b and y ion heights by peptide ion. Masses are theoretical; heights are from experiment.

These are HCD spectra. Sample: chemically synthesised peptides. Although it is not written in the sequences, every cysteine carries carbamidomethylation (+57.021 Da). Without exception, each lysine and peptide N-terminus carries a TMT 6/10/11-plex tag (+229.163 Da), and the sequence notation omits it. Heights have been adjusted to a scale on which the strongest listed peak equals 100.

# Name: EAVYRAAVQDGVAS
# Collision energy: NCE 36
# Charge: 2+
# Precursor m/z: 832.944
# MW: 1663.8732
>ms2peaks
106.050,2 (y1)
177.087,6 (y2)
359.213,14 (b1)
430.250,9 (b2)
495.782,4 (b7++)
529.318,10 (b3)
545.316,5 (b8++)
609.346,10 (b9++)
666.859,100 (b10++)
692.382,3 (b4)
695.370,56 (b11++)
744.904,39 (b12++)
780.423,21 (b13++)
848.483,1 (b5)
990.557,1 (b7)
1089.625,2 (b8)
1136.569,2 (y11)
1217.684,1 (b9)
1235.638,2 (y12)
1306.675,4 (y13)
1332.711,2 (b10)
1389.732,3 (b11)
//

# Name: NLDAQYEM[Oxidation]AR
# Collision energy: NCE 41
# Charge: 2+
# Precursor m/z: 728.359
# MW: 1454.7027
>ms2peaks
175.119,51 (y1)
246.156,24 (y2)
344.213,54 (b1)
393.191,3 (y3)
457.297,19 (b2)
572.324,100 (b3)
643.361,41 (b4)
771.420,78 (b5)
884.393,2 (y7)
934.483,21 (b6)
1063.526,16 (b7)
//

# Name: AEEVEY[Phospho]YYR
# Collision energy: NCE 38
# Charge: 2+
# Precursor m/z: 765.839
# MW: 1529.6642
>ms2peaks
175.119,100 (y1)
301.207,41 (b1)
338.182,19 (y2)
430.250,42 (b2)
501.246,13 (y3)
559.292,62 (b3)
658.361,50 (b4)
744.275,32 (y4)
787.404,95 (b5)
873.318,11 (y5)
972.386,21 (y6)
1030.433,45 (b6)
1101.429,8 (y7)
1193.496,15 (b7)
1230.471,7 (y8)
1356.560,14 (b8)
//

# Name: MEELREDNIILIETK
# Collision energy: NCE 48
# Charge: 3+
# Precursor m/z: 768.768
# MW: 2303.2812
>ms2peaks
361.211,40 (b1)
376.276,34 (y1)
444.744,8 (b5++)
477.323,29 (y2)
490.253,59 (b2)
509.265,4 (b6++)
566.779,60 (b7++)
606.366,19 (y3)
619.296,100 (b3)
623.800,33 (b8++)
680.342,8 (b9++)
719.450,10 (y4)
732.380,31 (b4)
736.884,4 (b10++)
832.534,4 (y5)
888.481,3 (b5)
1132.551,18 (b7)
1246.594,12 (b8)
//

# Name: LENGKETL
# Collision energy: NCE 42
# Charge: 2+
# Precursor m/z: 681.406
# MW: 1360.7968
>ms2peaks
132.102,3 (y1)
233.150,4 (y2)
343.254,100 (b1)
472.297,94 (b2)
500.813,23 (b5++)
565.335,45 (b6++)
586.340,44 (b3)
615.858,16 (b7++)
643.361,26 (b4)
719.450,12 (y4)
776.472,34 (y5)
890.514,35 (y6)
1019.557,34 (y7)
//

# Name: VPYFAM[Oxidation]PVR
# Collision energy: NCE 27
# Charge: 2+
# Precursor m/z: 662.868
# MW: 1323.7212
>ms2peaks
175.119,8 (y1)
329.239,100 (b1)
371.240,2 (y3)
498.752,4 (y8++)
589.355,1 (b3)
736.423,1 (b4)
807.460,2 (b5)
954.496,2 (b6)
996.497,26 (y8)
//

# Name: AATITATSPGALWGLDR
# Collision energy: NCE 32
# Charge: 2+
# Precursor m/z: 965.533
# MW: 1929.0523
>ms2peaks
175.119,100 (y1)
290.146,5 (y2)
301.207,79 (b1)
372.244,79 (b2)
460.251,16 (y4)
473.292,100 (b3)
586.376,74 (b4)
646.331,16 (y5)
687.424,53 (b5)
758.461,37 (b6)
859.509,37 (b7)
946.541,37 (b8)
984.526,47 (y9)
1071.558,26 (y10)
1171.652,11 (b11)
1172.606,37 (y11)
1243.643,26 (y12)
1284.736,11 (b12)
1344.691,53 (y13)
1457.775,16 (y14)
1558.822,16 (y15)
1629.859,16 (y16)
1755.948,11 (b16)
//

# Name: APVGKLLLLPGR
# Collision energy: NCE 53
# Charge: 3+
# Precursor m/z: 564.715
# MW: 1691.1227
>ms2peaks
175.119,88 (y1)
232.140,6 (y2)
301.207,100 (b1)
329.193,75 (y3)
398.260,12 (b2)
442.277,14 (y4)
456.308,68 (b5++)
497.328,9 (b3)
512.850,37 (b6++)
554.350,8 (b4)
555.361,18 (y5)
569.392,22 (b7++)
569.897,9 (y8++)
598.408,4 (y9++)
625.934,2 (b8++)
647.942,1 (y10++)
668.445,12 (y6)
781.529,7 (y7)
911.608,1 (b5)
1195.809,1 (y9)
//

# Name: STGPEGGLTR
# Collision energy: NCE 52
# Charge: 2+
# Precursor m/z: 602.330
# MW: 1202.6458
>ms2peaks
175.119,100 (y1)
276.167,13 (y2)
317.202,43 (b1)
389.251,6 (y3)
418.250,28 (b2)
446.272,6 (y4)
475.271,89 (b3)
503.294,40 (y5)
572.324,3 (b4)
632.336,4 (y6)
701.367,13 (b5)
729.389,8 (y7)
758.388,21 (b6)
786.410,10 (y8)
815.410,23 (b7)
887.458,4 (y9)
//